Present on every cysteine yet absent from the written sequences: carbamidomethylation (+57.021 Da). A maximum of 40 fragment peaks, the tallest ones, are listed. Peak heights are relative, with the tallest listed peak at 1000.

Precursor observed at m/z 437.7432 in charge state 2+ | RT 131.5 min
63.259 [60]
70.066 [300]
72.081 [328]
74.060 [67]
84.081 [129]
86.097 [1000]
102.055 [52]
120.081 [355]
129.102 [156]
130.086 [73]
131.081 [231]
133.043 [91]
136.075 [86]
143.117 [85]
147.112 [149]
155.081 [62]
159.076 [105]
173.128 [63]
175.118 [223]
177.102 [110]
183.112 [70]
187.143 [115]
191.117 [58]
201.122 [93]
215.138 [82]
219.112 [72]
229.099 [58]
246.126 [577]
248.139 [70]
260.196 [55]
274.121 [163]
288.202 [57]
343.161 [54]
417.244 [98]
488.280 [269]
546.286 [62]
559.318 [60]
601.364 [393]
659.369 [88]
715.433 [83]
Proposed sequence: CLLALER
Assignment confidence: firm
Molecular formula: C37H67N11O11S; Calculated monoisotopic mass: 873.4742 Da; Precursor mass error: -2.7 ppm; Bonds covered: 4 of 6; Stretches of unproven order: C1-L2, L5-E6
Ion assignments: Imm-L/I = 86.097 | Imm-E = 102.055 | a1 = 133.043 | y1 = 175.118 | a2 = 246.126 | b2 = 274.121 | y3 = 417.244 | y4 = 488.280 | y5 = 601.364

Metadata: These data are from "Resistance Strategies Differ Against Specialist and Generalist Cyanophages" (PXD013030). Recorded for this sample: organism: Synechococcus; treatment: cyanophage infection. Digestion was done with trypsin. For these measurements the instrument was Q Exactive and fragmentation was done by HCD.